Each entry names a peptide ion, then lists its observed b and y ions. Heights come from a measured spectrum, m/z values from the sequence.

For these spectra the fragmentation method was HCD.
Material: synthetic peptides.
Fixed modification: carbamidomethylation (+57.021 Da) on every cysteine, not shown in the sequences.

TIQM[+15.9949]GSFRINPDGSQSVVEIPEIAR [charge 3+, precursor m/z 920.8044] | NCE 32
pk 175.119 9 "y1"
pk 215.139 18 "b2"
pk 246.156 6 "y2"
pk 293.171 3 "y5^2"
pk 343.198 14 "b3"
pk 349.713 2 "y6^2"
pk 359.240 9 "y3"
pk 469.232 2 "b8^2"
pk 488.283 3 "y4"
pk 490.233 4 "b4"
pk 582.795 2 "b10^2"
pk 585.336 75 "y5"
pk 698.420 41 "y6"
pk 717.346 3 "b13^2"
pk 760.862 2 "b14^2"
pk 798.915 4 "y15^2"
pk 827.462 62 "y7"
pk 868.407 5 "b16^2"
pk 926.531 100 "y8"
pk 937.456 5 "b8"
pk 990.529 5 "y18^2"
pk 1025.599 30 "y9"
pk 1050.540 7 "b9"
pk 1064.063 3 "y19^2"
pk 1107.579 4 "y20^2"
pk 1112.631 44 "y10"
pk 1136.090 19 "y21^2"
pk 1137.065 4 "b21^2"
pk 1164.583 27 "b10"
pk 1209.608 9 "y22^2"
pk 1240.690 6 "y11"
pk 1273.637 9 "y23^2"
pk 1327.722 4 "y12"
pk 1376.663 6 "b12"
pk 1384.743 12 "y13"
pk 1520.716 4 "b14"
pk 1596.823 4 "y15"

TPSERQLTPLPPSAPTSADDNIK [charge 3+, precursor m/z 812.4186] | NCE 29
pk 147.113 6 "y1"
pk 199.108 3 "b2"
pk 260.197 2 "y2"
pk 374.240 3 "y3"
pk 406.717 2 "b7^2"
pk 457.241 4 "b8^2"
pk 480.735 6 "y9^2"
pk 489.267 3 "y4"
pk 505.767 10 "b9^2"
pk 562.309 4 "b10^2"
pk 571.283 1 "b5"
pk 604.294 2 "y5"
pk 608.296 7 "y12^2"
pk 610.835 5 "b11^2"
pk 656.823 100 "y13^2"
pk 675.331 4 "y6"
pk 699.342 3 "b6"
pk 702.878 1 "b13^2"
pk 738.396 2 "b14^2"
pk 762.363 4 "y7"
pk 812.415 93 "y16^2"
pk 863.411 4 "y8"
pk 913.474 12 "b8"
pk 960.463 21 "y9"
pk 1010.527 2 "b9"
pk 1031.500 4 "y10"
pk 1031.508 4 "b20^2"
pk 1118.532 7 "y11"
pk 1123.611 62 "b10"
pk 1215.585 19 "y12"
pk 1312.638 17 "y13"

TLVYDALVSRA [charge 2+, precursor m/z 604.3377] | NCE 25
pk 215.139 100 "b2"
pk 246.156 4 "y2"
pk 314.207 38 "b3"
pk 333.188 14 "y3"
pk 432.257 20 "y4"
pk 447.738 2 "y8^2"
pk 477.271 3 "b4"
pk 497.272 7 "y9^2"
pk 545.341 15 "y5"
pk 553.814 1 "y10^2"
pk 559.814 2 "b10^2"
pk 592.298 3 "b5"
pk 616.378 19 "y6"
pk 663.335 3 "b6"
pk 731.405 35 "y7"
pk 776.419 2 "b7"
pk 875.487 1 "b8"
pk 894.468 76 "y8"
pk 962.519 1 "b9"
pk 993.536 56 "y9"
pk 1106.620 1 "y10"

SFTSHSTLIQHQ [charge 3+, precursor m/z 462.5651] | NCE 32
pk 147.076 37 "y1"
pk 235.108 26 "b2"
pk 263.143 4 "y4^2"
pk 284.135 100 "y2"
pk 412.194 23 "y3"
pk 482.254 41 "y8^2"
pk 525.278 28 "y4"
pk 525.770 11 "y9^2"
pk 560.246 5 "b5"
pk 576.294 27 "y10^2"
pk 638.362 18 "y5"
pk 649.828 3 "y11^2"
pk 739.410 22 "y6"
pk 748.326 4 "b7"
pk 826.442 46 "y7"
pk 861.410 3 "b8"
pk 963.501 4 "y8"
pk 1050.533 3 "y9"

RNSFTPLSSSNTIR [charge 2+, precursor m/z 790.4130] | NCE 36
pk 175.119 96 "y1"
pk 271.151 7 "b2"
pk 288.203 17 "y2"
pk 358.183 5 "b3"
pk 389.251 4 "y3"
pk 606.299 64 "b5"
pk 646.815 7 "b12^2"
pk 677.358 12 "y6"
pk 764.390 20 "y7"
pk 816.436 36 "b7"
pk 877.474 6 "y8"
pk 903.468 18 "b8"
pk 974.527 100 "y9"
pk 990.500 12 "b9"
pk 1075.574 27 "y10"
pk 1077.532 17 "b10"
pk 1191.575 19 "b11"
pk 1222.643 19 "y11"
pk 1292.623 19 "b12"
pk 1309.675 18 "y12"
pk 1405.707 13 "b13"
pk 1423.718 24 "y13"

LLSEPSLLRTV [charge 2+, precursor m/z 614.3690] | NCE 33
pk 118.086 3 "y1"
pk 227.175 26 "b2"
pk 314.207 6 "b3"
pk 375.235 5 "y3"
pk 393.248 20 "y7^2"
pk 488.319 5 "y4"
pk 601.403 5 "y5"
pk 688.435 9 "y6"
pk 785.488 100 "y7"
pk 914.531 11 "y8"
pk 1001.563 74 "y9"
pk 1114.647 8 "y10"

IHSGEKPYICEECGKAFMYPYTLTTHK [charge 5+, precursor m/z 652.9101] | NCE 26
pk 147.113 8 "y1"
pk 243.637 2 "y4^2"
pk 251.150 79 "b2"
pk 284.172 14 "y2"
pk 300.179 11 "y5^2"
pk 338.182 8 "b3"
pk 350.703 16 "y6^2"
pk 375.198 2 "y9^3"
pk 375.201 2 "b7^2"
pk 385.219 14 "y3"
pk 395.204 1 "b4"
pk 432.235 1 "y7^2"
pk 456.732 4 "b8^2"
pk 480.761 67 "y8^2"
pk 486.267 48 "y4"
pk 513.274 6 "b9^2"
pk 524.246 4 "b5"
pk 553.285 3 "y14^3"
pk 562.293 7 "y9^2"
pk 593.290 5 "b10^2"
pk 596.940 1 "b15^3"
pk 599.351 50 "y5"
pk 606.629 1 "y15^3"
pk 620.619 6 "b16^3"
pk 627.813 1 "y10^2"
pk 652.341 5 "b6"
pk 657.811 6 "b11^2"
pk 669.641 29 "b17^3"
pk 700.399 100 "y6"
pk 713.322 44 "b18^3"
pk 722.332 8 "b12^2"
pk 746.001 3 "y18^3"
pk 767.676 36 "b19^3"
pk 800.027 2 "b20^3"
pk 802.348 6 "b13^2"
pk 830.858 4 "b14^2"
pk 863.462 27 "y7"
pk 870.401 2 "y21^3"
pk 894.906 5 "b15^2"
pk 912.457 2 "b8"
pk 930.424 3 "b16^2"
pk 960.515 29 "y8"
pk 1003.959 6 "b17^2"
pk 1025.542 2 "b9"
pk 1069.479 10 "b18^2"
pk 1118.497 2 "y18^2"
pk 1151.010 4 "b19^2"

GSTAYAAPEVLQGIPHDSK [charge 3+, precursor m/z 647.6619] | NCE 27
pk 145.061 4 "b2"
pk 147.113 5 "y1"
pk 234.145 17 "y2"
pk 246.108 6 "b3"
pk 292.145 5 "y5^2"
pk 317.146 18 "b4"
pk 349.172 7 "y3"
pk 441.227 3 "y8^2"
pk 480.209 5 "b5"
pk 486.231 4 "y4"
pk 497.769 4 "y9^2"
pk 547.304 2 "y10^2"
pk 551.246 2 "b6"
pk 583.283 92 "y5"
pk 660.351 100 "y12^2"
pk 695.870 41 "y13^2"
pk 696.367 39 "y6"
pk 731.388 33 "y14^2"
pk 753.389 29 "y7"
pk 812.920 37 "y15^2"
pk 848.439 11 "y16^2"
pk 881.448 15 "y8"
pk 994.532 13 "y9"
pk 1093.600 3 "y10"
pk 1222.643 3 "y11"
pk 1319.695 9 "y12"
pk 1390.733 2 "y13"

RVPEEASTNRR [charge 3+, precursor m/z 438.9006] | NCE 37
pk 175.119 85 "y1"
pk 256.177 58 "b2"
pk 352.694 71 "y6^2"
pk 417.215 42 "y7^2"
pk 482.272 78 "b4"
pk 530.263 89 "y9^2"
pk 579.797 68 "y10^2"
pk 611.315 100 "b5"

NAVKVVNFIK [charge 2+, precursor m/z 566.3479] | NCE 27
pk 147.113 51 "y1"
pk 186.087 74 "b2"
pk 260.197 20 "y2"
pk 285.156 88 "b3"
pk 363.219 6 "b7^2"
pk 407.265 7 "y3"
pk 413.251 4 "b4"
pk 424.274 22 "y7^2"
pk 436.753 16 "b8^2"
pk 473.808 68 "y8^2"
pk 493.295 2 "b9^2"
pk 509.326 32 "y9^2"
pk 512.319 17 "b5"
pk 521.308 15 "y4"
pk 611.388 8 "b6"
pk 620.377 34 "y5"
pk 719.445 71 "y6"
pk 725.430 20 "b7"
pk 847.540 100 "y7"
pk 872.499 34 "b8"
pk 946.608 32 "y8"
pk 985.583 14 "b9"
pk 1017.646 1 "y9"

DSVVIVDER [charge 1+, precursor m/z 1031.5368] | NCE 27
pk 175.119 23 "y1"
pk 302.135 7 "b3"
pk 304.162 100 "y2"
pk 401.203 19 "b4"
pk 419.188 4 "y3"
pk 514.287 12 "b5"
pk 613.356 7 "b6"
pk 631.341 4 "y5"
pk 916.510 62 "y8"